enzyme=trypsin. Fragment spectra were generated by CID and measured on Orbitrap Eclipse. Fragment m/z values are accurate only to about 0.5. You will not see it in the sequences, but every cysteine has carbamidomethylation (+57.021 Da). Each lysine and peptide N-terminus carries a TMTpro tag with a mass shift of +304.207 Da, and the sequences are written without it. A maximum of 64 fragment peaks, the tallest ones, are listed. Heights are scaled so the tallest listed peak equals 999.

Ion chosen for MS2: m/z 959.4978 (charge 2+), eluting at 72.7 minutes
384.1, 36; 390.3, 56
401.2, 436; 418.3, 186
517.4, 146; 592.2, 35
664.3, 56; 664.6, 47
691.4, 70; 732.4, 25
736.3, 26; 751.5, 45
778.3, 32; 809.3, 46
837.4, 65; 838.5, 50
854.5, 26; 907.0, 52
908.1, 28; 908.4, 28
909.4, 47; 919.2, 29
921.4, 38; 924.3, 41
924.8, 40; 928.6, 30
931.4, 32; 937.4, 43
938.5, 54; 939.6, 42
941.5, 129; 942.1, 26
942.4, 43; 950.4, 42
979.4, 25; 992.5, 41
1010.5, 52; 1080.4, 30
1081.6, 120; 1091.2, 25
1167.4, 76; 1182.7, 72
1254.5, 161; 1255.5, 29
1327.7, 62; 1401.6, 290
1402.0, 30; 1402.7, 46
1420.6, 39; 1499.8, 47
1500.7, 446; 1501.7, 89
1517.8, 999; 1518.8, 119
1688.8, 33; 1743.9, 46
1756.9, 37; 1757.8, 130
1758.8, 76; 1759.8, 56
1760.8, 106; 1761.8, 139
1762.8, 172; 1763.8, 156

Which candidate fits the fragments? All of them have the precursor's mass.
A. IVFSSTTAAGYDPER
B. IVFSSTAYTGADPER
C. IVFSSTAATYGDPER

C

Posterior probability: 99%
Peak labels: 1517.8 -> b12 | 1500.7 -> y14 | 401.2 -> y3 | 1401.6 -> y13 | 418.3 -> b1 | 1254.5 -> y12 | 517.4 -> b2 | 1081.6 -> b8 | 1518.8 -> b12 isotope | 1501.7 -> y14 isotope | 1167.4 -> y11 | 1182.7 -> b9 | 837.4 -> y7 | 1327.7 -> b10-H2O | 664.3 -> b3 | 390.3 -> a1 | 1010.5 -> b7 | 838.5 -> b5 | 1499.8 -> b12-H2O | 1743.9 -> b14 | 751.5 -> b4 | 950.4 -> p-H2O 2+ | 939.6 -> b6 | 992.5 -> b7-H2O | 384.1 -> y3-NH3 | 1080.4 -> y10 | 1255.5 -> y12 isotope | 908.4 -> y8 | 736.3 -> y6 | 979.4 -> y9